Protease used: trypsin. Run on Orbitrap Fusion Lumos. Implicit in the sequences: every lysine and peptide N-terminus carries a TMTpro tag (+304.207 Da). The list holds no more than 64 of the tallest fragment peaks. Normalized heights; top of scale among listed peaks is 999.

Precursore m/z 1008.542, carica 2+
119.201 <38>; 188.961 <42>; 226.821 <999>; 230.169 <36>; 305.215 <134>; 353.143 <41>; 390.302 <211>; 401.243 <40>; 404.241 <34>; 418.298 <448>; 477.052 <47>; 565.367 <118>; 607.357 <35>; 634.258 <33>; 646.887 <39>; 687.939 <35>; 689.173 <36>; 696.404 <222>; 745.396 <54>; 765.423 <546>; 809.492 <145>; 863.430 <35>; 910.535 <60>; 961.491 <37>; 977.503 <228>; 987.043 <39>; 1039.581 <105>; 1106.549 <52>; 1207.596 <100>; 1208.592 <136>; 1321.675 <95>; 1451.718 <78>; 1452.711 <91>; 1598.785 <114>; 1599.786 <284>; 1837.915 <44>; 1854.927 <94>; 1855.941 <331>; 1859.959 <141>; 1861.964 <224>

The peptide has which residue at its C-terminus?
Arginine, R.

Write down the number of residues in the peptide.
15 residues.

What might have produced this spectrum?
IFMITEPDGTFITAR
Certainty: 99%

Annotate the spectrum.
305.215 whole tag
390.302 a1
418.298 b1
565.367 b2
607.357 y5
696.404 b3
765.423 y7
809.492 b4
863.430 y8-NH3
910.535 b5
977.503 y9
1039.581 b6
1106.549 y10
1207.596 y11
1208.592 y11 iso1
1451.718 y13
1452.711 y13 iso1
1598.785 y14

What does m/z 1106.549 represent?
The ion observed at m/z 1106.549 is y10. It represents the last 10 residues (EPDGTFITAR), charge 1+.

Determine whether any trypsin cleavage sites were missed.
None.

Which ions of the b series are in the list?
b1, b2, b3, b4, b5 and b6.

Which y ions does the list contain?
y5, y7, y9, y10, y11, y13 and y14.